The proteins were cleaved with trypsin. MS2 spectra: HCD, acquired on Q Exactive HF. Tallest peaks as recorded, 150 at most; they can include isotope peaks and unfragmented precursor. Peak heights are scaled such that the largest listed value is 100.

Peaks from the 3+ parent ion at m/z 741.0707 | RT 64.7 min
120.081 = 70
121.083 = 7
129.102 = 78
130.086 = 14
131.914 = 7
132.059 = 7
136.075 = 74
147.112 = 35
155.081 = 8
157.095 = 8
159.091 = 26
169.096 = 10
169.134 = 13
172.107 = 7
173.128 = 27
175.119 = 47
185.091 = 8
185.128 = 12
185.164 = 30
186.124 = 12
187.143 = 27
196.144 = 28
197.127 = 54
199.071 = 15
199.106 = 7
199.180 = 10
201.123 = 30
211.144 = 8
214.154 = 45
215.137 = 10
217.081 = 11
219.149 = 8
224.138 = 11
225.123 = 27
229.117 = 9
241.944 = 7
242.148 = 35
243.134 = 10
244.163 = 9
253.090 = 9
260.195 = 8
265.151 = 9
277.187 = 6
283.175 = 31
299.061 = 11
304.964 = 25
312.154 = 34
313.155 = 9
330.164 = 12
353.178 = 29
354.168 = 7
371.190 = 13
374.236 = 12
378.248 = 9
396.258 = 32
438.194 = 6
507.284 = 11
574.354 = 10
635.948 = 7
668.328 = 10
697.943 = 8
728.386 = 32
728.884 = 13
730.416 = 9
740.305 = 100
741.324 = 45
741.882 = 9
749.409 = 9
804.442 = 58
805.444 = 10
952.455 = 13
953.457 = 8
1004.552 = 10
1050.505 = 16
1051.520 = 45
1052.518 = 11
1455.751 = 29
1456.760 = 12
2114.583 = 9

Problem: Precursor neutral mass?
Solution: Applying (m/z − 1.00728) × 3 yields 2220.190 Da.

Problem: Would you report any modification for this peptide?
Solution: No, nothing to report.

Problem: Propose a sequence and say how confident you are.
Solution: QLEPGKLPPAGETVTESLNLK
Confidence in the match: confident

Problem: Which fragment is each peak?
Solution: 147.112 = y1; 260.195 = y2; 374.236 = y3; 244.163 = y4++; 574.354 = y5; 804.442 = y7; 1004.552 = y9; 1455.751 = y14; 728.386 = y14++; 242.148 = b2; 371.190 = b3; 129.102 = y1-H2O; 130.086 = y1-NH3; 224.138 = b2-H2O; 225.123 = b2-NH3; 353.178 = b3-H2O; 354.168 = b3-NH3; 749.409 = b7-NH3; 507.284 = b10-H2O++; 214.154 = a2; 283.175 = internal PGK; 312.154 = internal ETV-H2O; 330.164 = internal ETV; 396.258 = internal PGKL; 313.155 = internal ETV-H2O isotope; 728.884 = y14++ isotope; 805.444 = y7 isotope; 1456.760 = y14 isotope

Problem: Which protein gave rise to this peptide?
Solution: Coiled-coil domain-containing protein 86 (Ccdc86, Q9JJ89), residues 257 to 277.

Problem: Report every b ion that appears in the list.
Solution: b2 and b3.

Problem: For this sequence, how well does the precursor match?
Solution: -4.4 ppm, based on a calculated m/z of 741.0740.